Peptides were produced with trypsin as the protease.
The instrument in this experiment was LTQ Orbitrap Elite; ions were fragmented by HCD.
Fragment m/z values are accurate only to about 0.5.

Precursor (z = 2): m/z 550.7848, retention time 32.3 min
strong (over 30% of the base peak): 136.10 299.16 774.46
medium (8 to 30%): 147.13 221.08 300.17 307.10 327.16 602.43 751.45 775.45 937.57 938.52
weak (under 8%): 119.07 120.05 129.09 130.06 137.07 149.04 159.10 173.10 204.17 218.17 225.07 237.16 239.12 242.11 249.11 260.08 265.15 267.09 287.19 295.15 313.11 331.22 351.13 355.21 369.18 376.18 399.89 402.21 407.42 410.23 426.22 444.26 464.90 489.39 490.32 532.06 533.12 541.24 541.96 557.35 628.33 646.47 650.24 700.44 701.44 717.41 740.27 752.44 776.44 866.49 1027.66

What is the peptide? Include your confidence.
YYGDLSALAK
How sure: 99%

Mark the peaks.
147.13,y1 +K
218.17,y2 +A
331.22,y3 +L
402.21,y4 +A
489.39,y5 +S
602.43,y6 +L
717.41,y7 +D
774.46,y8 +G
937.57,y9 +Y
327.16,b2 +YY
129.09,y1-H2O
700.44,y7-NH3
299.16,a2
775.45,y8 isotope
938.52,y9 isotope

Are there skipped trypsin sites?
Zero missed sites.